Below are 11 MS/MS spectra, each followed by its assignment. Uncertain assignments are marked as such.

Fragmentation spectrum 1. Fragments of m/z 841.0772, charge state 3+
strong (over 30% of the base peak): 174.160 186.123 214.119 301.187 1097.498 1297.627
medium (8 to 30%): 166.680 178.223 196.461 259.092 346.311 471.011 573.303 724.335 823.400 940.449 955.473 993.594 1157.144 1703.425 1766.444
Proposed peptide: NVNVKPGDMVSEGQELVVM[Oxidation]EAMK selected as M+1
Reliability: very low, 35%
Runners-up: NVNVKPGDMVSEGQELVVMEAM[Oxidation]K selected as M+1 (very low, 25%)
Peaks accounted for, assuming the first:
a2 186.123
b2 214.119
y6 724.335
y7 823.400
b9 955.473

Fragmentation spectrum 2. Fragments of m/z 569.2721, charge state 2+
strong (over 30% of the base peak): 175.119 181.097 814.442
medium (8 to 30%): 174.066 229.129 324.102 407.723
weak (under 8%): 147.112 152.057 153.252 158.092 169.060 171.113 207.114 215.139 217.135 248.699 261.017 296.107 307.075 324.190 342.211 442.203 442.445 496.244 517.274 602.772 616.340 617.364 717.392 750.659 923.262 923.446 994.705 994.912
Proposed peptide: YC[Carbamidomethyl]PTVNVER
Reliability: very high, 99%
Runners-up: none
Organism: Caenorhabditis elegans
Peaks accounted for:
y1-NH3 158.092
y1 175.119
a2 296.107
b2 324.102
y7^2 407.723
y4 517.274
y5 616.340
y6 717.392
y7 814.442

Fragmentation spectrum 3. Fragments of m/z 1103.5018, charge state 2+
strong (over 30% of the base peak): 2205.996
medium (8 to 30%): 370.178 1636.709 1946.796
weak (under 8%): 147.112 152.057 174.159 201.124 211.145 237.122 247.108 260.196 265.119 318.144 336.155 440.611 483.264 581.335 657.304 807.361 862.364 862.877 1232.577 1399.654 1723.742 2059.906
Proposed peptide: C[Pyro-carbamidomethyl]IILSPFC[Carbamidomethyl]GRPDC[Carbamidomethyl]EEEIK
Reliability: low, 40%
Runners-up: none
Peaks accounted for:
y1 147.112
y2 260.196
b3 370.178
b4 483.264
y6 807.361
y14^2 862.364
y10 1232.577
b12 1399.654
y13 1636.709
y14 1723.742
b16 1946.796
b17 2059.906
precursor 2205.996

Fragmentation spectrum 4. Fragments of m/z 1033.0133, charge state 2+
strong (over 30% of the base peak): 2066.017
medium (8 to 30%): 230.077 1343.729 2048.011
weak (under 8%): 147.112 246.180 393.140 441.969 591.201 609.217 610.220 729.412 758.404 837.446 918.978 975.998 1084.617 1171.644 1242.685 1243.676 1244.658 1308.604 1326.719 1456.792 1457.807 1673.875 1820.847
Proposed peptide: NN[Deamidated]YSEITASGLRPTGQEVK
Reliability: moderate, 65%
Runners-up: N[Deamidated]NYSEITASGLRPTGQEVK (very low, 30%)
Organism: Caenorhabditis elegans
Peaks accounted for, assuming the first:
y1 147.112
b2 230.077
y2 246.180
b3 393.140
b5-H2O 591.201
b5 609.217
y7 758.404
y18^2 975.998
y10 1084.617
y11 1171.644
y12 1242.685
y13-NH3 1326.719
y13 1343.729
y14 1456.792

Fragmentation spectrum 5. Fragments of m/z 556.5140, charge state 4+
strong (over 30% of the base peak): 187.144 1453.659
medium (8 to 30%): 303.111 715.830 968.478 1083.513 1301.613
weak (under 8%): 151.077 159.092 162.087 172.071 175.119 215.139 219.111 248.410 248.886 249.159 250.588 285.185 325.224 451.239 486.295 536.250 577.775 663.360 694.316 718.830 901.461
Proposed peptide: TYRN[Deamidated]ASVEFADAHDRWQR
Reliability: high, 90%
Runners-up: none
Organism: Caenorhabditis elegans
Peaks accounted for:
W immonium 159.092
y1 175.119
b4 536.250
y9^2 577.775
b6 694.316
y11^2 715.830
y7 968.478
y8 1083.513
y10 1301.613

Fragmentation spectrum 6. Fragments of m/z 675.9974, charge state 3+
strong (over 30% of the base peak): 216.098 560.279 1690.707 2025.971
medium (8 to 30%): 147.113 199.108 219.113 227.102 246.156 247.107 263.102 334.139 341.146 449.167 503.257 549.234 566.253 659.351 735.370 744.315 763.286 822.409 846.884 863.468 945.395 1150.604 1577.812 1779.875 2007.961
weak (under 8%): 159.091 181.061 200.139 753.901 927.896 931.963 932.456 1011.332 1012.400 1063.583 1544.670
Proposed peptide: [Delta:H(2)C(2)]-YGSDAENISTVKPEQYAK
Reliability: moderate, 80%
Runners-up: none
Peaks accounted for:
y1 147.113
y2-H2O 200.139
a2 219.113
b2 247.107
b3 334.139
b4 449.167
y6 735.370
y13^2 753.901
b7 763.286
y7 863.468
b9-H2O 945.395
y9 1063.583
y10 1150.604
y14 1577.812
y16 1779.875
precursor 2025.971

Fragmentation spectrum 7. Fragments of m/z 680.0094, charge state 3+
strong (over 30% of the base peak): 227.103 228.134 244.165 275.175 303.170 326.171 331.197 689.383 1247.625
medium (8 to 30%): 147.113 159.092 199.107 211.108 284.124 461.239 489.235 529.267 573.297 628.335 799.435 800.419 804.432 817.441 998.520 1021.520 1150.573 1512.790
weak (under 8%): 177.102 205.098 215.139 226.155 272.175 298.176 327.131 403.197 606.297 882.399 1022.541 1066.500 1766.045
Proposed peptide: [Delta:H(2)C(2)]-YLPEVYPEGFQGTSLSPK
Reliability: high, 85%
Runners-up: none
Organism: Caenorhabditis elegans
Peaks accounted for:
y1 147.113
internal GF-CO 177.102
internal PE-CO 199.107
internal GF 205.098
y2-H2O 226.155
internal PE 227.103
y2 244.165
a2 275.175
internal PEG 284.124
internal LSP 298.176
b2 303.170
internal PEV 326.171
y3 331.197
internal PEVY 489.235
b4 529.267
b5 628.335
y7 689.383
y8-H2O 799.435
y8-NH3 800.419
y8 817.441
y11 1150.573
y12 1247.625

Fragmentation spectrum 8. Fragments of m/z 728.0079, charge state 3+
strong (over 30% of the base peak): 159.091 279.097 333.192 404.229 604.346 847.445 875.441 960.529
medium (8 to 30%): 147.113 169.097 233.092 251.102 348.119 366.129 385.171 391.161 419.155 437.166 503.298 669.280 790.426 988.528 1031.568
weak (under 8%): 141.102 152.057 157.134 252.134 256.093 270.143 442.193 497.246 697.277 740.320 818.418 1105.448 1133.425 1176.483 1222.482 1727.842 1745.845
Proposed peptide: YDSAPATDGS[Formyl]GTALGWTVAWK
Reliability: very low, 30%
Runners-up: YDSAPAT[Formyl]DGSGTALGWTVAWK (very low, 30%); YDSAPATDGSGT[Formyl]ALGWTVAWK (very low, 30%)
Organism: Streptomyces avidinii
Peaks accounted for, assuming the first:
internal AP-CO 141.102
y1 147.113
W immonium 159.091
internal AP 169.097
a2 251.102
internal PAT-H2O 252.134
internal PAT 270.143
b2 279.097
y2 333.192
b3-H2O 348.119
b3 366.129
internal PATD 385.171
y3 404.229
b4-H2O 419.155
b4 437.166
internal PATDG 442.193
y4 503.298
y5 604.346
y6 790.426
y7 847.445
y8 960.529
y9 1031.568
b13 1222.482
y17-H2O 1727.842
y17 1745.845

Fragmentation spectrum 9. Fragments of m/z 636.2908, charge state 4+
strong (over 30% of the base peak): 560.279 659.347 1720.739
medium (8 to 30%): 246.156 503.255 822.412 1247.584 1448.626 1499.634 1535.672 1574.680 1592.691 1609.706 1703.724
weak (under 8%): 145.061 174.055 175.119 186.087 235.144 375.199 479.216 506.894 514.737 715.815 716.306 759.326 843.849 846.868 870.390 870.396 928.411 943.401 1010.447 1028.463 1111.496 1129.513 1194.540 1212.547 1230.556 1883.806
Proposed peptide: NNYRNAHSATTW[Dioxidation]SGQYVGGAEAR
Reliability: high, 90%
Runners-up: none
Organism: Streptomyces avidinii
Peaks accounted for:
internal SG 145.061
y1 175.119
internal NA 186.087
y2 246.156
y3 375.199
b8^2 479.216
y5 503.255
b9^2 514.737
y6 560.279
y7 659.347
b12-H2O^2 715.815
b6-NH3 716.306
b13-H2O^2 759.326
y8 822.412
b7 870.396
b9-H2O 1010.447
b9 1028.463
b10-H2O 1111.496
b10 1129.513
b11-H2O 1212.547
b11 1230.556
b12 1448.626
b13 1535.672
b14-H2O 1574.680
b14 1592.691
b15-NH3 1703.724
b15 1720.739
b16 1883.806

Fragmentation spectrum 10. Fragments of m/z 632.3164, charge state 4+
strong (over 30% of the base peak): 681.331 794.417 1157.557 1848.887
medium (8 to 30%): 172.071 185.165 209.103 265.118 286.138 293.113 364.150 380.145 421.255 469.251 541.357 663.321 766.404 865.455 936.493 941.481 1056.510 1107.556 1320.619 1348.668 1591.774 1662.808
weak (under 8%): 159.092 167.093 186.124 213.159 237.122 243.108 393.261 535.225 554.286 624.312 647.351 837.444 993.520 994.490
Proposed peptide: VLAHPEFAAGNVYTDFIPDH[Carbamidomethyl]QK
Reliability: moderate, 70%
Runners-up: none
Peaks accounted for:
internal GN 172.071
a2 185.165
internal AH 209.103
b2 213.159
internal YT-CO 237.122
internal AGN 243.108
internal YT 265.118
internal TDF 364.150
internal YTD 380.145
a4 393.261
b4 421.255
y3 469.251
internal PDH[Carbamidomethyl]Q 535.225
b11^2 554.286
b6 647.351
y5-H2O 663.321
y5 681.331
b7 794.417
b8 865.455
b9 936.493
y7 941.481
b10 993.520
y8 1056.510
b11 1107.556
y9 1157.557
y10 1320.619

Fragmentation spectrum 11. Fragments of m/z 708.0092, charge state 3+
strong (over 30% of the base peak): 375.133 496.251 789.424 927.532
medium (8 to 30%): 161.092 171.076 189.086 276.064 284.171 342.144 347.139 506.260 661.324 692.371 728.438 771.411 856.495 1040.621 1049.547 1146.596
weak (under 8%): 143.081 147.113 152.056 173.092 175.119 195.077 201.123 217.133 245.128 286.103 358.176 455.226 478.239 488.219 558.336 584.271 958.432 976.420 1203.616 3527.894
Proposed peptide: TSS[Formyl]PFIEEGPPYPPVPDHK
Reliability: high, 90%
Runners-up: none
Organism: Caenorhabditis elegans
Peaks accounted for:
y1 147.113
a2 161.092
b2-H2O 171.076
b2 189.086
internal PF-CO 217.133
internal PF 245.128
y2 284.171
b3-H2O 286.103
internal PPY 358.176
internal PPYP 455.226
y4-H2O 478.239
y4 496.251
internal PPVPD 506.260
b6 661.324
y6 692.371
y7-H2O 771.411
y7 789.424
b9 976.420
y9 1049.547
y10 1146.596
y11 1203.616

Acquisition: Source organism: Caenorhabditis elegans. The peptides come from proteins digested with trypsin. Recorded on Q Exactive. The software merged each recognised isotope cluster into one peak at charge 1.